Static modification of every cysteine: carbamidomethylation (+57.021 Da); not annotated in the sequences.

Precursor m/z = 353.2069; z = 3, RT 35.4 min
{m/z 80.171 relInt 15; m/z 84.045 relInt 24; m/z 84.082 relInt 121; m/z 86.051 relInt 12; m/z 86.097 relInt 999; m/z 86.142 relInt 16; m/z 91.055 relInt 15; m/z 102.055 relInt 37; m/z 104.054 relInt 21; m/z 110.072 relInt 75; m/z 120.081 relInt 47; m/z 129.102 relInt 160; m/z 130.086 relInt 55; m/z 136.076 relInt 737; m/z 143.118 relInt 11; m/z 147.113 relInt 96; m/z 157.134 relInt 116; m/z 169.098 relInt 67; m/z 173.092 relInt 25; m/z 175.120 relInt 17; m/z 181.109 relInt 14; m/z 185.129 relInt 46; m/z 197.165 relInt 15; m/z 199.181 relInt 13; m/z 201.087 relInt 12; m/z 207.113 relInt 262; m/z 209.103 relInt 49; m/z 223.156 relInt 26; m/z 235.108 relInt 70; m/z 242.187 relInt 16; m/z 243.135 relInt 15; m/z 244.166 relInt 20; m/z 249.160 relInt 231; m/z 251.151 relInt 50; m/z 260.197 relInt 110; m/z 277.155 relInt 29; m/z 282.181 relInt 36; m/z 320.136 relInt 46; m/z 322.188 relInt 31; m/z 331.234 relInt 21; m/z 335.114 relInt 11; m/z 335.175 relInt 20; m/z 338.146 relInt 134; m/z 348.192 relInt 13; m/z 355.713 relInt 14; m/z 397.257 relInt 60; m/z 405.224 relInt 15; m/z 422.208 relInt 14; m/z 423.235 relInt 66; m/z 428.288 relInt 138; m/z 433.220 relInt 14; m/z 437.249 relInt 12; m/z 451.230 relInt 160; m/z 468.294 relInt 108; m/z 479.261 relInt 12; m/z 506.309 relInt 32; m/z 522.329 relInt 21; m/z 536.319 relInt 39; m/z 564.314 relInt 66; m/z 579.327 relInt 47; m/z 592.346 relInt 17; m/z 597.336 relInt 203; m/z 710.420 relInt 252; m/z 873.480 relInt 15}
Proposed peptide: IAYLEAHIK [99%]
Molecular formula: C50H80N12O13; Calculated mass: 1056.5968 Da; Precursor neutral mass: 1056.599 Da; Order not fixed by the main ion series: I1-A2
Fragment annotation:
m/z 84.045: imm(E-H2O)
m/z 84.082: imm(K-NH3)
m/z 86.097: imm(L/I)
m/z 102.055: imm(E)
m/z 110.072: imm(H)
m/z 129.102: y1-H2O
m/z 130.086: y1-NH3
m/z 136.076: imm(Y)
m/z 147.113: y1
m/z 157.134: a2
m/z 173.092: EA-CO internal
m/z 181.109: AH-CO internal
m/z 185.129: b2
m/z 201.087: EA internal
m/z 207.113: AY-CO internal
m/z 209.103: AH internal
m/z 223.156: HI-CO internal
m/z 235.108: AY internal
m/z 242.187: y2-H2O
m/z 243.135: LE internal
m/z 249.160: YL-CO internal
m/z 251.151: HI internal
m/z 260.197: y2
m/z 277.155: YL internal
m/z 320.136: EAH-H2O internal
m/z 322.188: AHI internal
m/z 338.146: EAH internal
m/z 348.192: b3
m/z 355.713: y6++
m/z 397.257: y3
m/z 437.249: y7++
m/z 451.230: LEAH internal
m/z 468.294: y4
m/z 579.327: y5-H2O
m/z 597.336: y5
m/z 710.420: y6
m/z 873.480: y7

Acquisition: Conditions of this sample: organism: Treponema phagedenis; material: cell pellet. Proteins were proteolysed with trypsin. Measurements were performed with Q Exactive as the instrument.